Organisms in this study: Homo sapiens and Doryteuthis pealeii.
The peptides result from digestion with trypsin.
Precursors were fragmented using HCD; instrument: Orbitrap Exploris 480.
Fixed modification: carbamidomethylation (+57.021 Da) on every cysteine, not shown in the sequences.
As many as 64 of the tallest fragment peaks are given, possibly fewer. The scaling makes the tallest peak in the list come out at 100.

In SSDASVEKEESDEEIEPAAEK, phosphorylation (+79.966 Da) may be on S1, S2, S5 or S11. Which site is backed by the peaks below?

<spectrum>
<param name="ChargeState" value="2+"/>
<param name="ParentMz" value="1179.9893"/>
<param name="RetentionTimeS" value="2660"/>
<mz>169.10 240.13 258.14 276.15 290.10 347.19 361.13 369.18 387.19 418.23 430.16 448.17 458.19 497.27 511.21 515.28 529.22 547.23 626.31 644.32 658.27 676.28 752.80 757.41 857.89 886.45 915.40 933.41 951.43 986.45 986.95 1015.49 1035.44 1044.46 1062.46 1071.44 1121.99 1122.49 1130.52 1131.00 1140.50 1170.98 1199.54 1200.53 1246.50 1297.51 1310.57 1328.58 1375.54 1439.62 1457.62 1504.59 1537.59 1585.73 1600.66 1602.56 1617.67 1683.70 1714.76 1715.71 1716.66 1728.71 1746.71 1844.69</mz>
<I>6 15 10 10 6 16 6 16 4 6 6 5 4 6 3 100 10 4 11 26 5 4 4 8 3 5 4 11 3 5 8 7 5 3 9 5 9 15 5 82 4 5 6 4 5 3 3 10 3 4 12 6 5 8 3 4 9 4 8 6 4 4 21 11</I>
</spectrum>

Judged by b5 at 448.17, b9 at 933.41 and b10 at 1062.46, the fit is to S11 and not to S5. Evidence: b3 at 290.10, b9 at 933.41 and b10 at 1062.46. Fits S11. Does not fit S2. On the basis of b3 at 290.10, b9 at 933.41 and b10 at 1062.46, the site that fits is S11, not S1. The modification sits at S11, so the peptide is SSDASVEKEES[Phospho]DEEIEPAAEK.

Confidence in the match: 0.99
Peaks accounted for: y2 (276.15); y3 (347.19); y4 (418.23); y5 (515.28); y6 (644.32); y7 (757.41); y8 (886.45); y9 (1015.49); y10 (1130.52); y11 (1297.51); y14 (1683.70); y18^2 (1035.44); b3 (290.10); b4 (361.13); b5 (448.17); b6 (547.23); b7 (676.28); b9 (933.41); b10 (1062.46); b14 (1602.56); b16 (1844.69); y2-H2O (258.14); y5-H2O (497.27); y6-H2O (626.31); y11-H3PO4 (1199.54); y12-H3PO4 (1328.58); y13-H3PO4 (1457.62); y13-H2O (1537.59); y14-H3PO4 (1585.73); y15-H3PO4 (1714.76); y15-H3PO4^2 (857.89); y18-H3PO4^2 (986.45); b5-H2O (430.16); b6-H2O (529.22); b7-H2O (658.27); b9-H2O (915.40); b12-H3PO4 (1246.50); b13-H3PO4 (1375.54); b14-H3PO4 (1504.59); b14-H3PO4^2 (752.80); b15-H3PO4 (1617.67); b16-H3PO4 (1746.71); prec-H3PO4^2 (1131.00); prec-H2O^2 (1170.98); internal PA (169.10); internal PAA (240.13); internal EPAA (369.18); internal EKE (387.19); y18-H3PO4^2 13C (986.95)